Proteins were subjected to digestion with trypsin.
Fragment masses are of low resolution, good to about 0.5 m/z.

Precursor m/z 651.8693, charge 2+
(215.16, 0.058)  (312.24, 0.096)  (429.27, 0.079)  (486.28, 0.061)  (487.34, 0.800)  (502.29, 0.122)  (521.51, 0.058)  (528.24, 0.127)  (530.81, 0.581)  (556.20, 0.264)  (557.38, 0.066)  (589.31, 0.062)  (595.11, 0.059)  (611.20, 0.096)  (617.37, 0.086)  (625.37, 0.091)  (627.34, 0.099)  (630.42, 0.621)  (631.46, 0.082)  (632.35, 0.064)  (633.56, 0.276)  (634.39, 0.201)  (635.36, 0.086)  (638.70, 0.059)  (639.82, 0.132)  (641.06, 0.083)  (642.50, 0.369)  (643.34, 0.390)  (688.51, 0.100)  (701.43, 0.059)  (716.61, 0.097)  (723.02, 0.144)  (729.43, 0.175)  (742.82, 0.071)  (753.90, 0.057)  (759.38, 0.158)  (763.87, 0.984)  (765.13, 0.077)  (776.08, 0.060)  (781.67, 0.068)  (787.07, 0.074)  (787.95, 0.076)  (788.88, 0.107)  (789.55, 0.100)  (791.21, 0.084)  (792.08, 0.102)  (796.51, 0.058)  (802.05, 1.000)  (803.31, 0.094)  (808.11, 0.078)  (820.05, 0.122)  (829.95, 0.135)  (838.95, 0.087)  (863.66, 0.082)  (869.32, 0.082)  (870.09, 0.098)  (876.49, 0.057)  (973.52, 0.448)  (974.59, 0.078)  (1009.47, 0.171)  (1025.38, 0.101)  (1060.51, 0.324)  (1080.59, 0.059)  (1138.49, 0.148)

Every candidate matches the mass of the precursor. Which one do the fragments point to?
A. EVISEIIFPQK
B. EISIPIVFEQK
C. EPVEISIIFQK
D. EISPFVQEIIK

Result: D, EISPFVQEIIK.

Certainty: 0.99
Peak annotations: a2 = 215.16; b3-H2O = 312.24; y8^2+ = 487.34; y4 = 502.29; y9^2+ = 530.81; b5-H2O = 556.20; b5-H2O M+1 = 557.38; y5 = 630.42; y5 M+1 = 631.46; precursor-H2O^2+ = 642.50; y6 = 729.43; y7 = 876.49; y8 = 973.52; y8 M+1 = 974.59; y9 = 1060.51